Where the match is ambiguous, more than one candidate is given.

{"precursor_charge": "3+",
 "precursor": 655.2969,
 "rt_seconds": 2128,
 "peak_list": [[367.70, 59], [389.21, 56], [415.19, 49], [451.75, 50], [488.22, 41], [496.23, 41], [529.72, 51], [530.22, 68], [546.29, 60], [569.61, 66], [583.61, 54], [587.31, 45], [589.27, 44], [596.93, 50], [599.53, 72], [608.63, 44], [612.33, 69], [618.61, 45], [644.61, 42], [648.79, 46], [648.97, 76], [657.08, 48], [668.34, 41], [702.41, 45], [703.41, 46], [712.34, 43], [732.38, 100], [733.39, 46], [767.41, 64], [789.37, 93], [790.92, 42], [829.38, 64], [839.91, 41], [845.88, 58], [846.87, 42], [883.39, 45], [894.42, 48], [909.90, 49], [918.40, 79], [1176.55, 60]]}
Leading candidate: [+42.0106]-SEREIMGEEEWDRQK
Estimated confidence: highly likely
Elemental formula: C81H126N24O31S; Theoretical neutral mass: 1962.8742 Da; Precursor mass error: -2.7 ppm; Explained intensity: 12%; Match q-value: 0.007; From protein: MPN domain-containing protein (NEF87_000841, A0ABY6HMB3)
Matched peaks:
y_4: 546.29
y_5: 732.38
y_9: 1176.55
b_3: 415.19

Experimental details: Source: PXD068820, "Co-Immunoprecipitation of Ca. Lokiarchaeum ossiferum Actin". The origin of the sample is Candidatus Lokiarchaeum ossiferum. Sample details: material: formaldehyde-crosslinked cell lysate; treatment: IgG beads (control); extract: immunoprecipitation, on-bead digest. The digestion used trypsin. The spectra were recorded on timsTOF HT.